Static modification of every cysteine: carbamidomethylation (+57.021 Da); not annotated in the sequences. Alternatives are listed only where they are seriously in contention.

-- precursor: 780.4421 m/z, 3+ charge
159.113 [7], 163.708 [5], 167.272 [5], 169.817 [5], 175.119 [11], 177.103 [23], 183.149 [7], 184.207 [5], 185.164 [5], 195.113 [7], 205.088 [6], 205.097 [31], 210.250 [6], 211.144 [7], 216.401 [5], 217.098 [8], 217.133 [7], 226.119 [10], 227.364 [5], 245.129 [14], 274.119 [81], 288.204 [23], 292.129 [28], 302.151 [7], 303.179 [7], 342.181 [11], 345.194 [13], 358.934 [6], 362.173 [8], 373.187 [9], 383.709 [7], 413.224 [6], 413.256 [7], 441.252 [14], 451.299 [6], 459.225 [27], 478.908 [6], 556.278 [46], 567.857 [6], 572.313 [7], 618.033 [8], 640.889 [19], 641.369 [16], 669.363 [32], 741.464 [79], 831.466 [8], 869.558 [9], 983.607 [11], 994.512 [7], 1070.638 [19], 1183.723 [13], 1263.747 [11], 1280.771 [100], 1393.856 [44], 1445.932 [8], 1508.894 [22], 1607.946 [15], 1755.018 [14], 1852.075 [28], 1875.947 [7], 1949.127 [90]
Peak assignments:
175.12: y1
177.10: a2
183.15: internal LP-CO
195.11: internal PP
205.10: b2
211.14: internal LP
217.13: internal PF-CO
245.13: internal PF
274.12: b3-H2O
288.20: y2
292.13: b3
342.18: internal PPF
362.17: internal FVD
373.19: b4-H2O
441.25: internal VPPF
459.23: internal PFVD
556.28: internal PPFVD
572.31: internal PFVDL
640.89: y11++
669.36: internal PPFVDL
741.46: y6
869.56: y7
983.61: y8
1070.64: y9
1183.72: y10
1263.75: y11-NH3
1280.77: y11
1393.86: y12
1508.89: y13
1607.95: y14
1755.02: y15
1852.08: y16
1949.13: y17
First choice: GFSVPPFVDLPISNKPKVEIR
Posterior probability: 0.99
Other contenders: n/a
Modifications: none
Chemical formula: C110H175N27O29
Theoretical neutral mass: 2338.3049 Da
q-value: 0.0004
Protein's organism: Caenorhabditis elegans
Observed mass: 2338.304 Da
Peptide ends: one end was not made by the enzyme

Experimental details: The sample material stems from Caenorhabditis elegans. Sample details: strain: syp-4::ha(ie29); gfp::cosa-1(meIs8); genotype: HA-tagged SYP-4, GFP-tagged COSA-1; material: meiotic nuclei from germline; time: young adult (48 hours after L1); medium: peptone-enriched nematode growth medium with E. coli OP50; treatment: bait: anti-HA antibody (SYP-4::HA); extract: anti-HA immunoprecipitation, in-gel digestion. The digesting enzyme was chymotrypsin.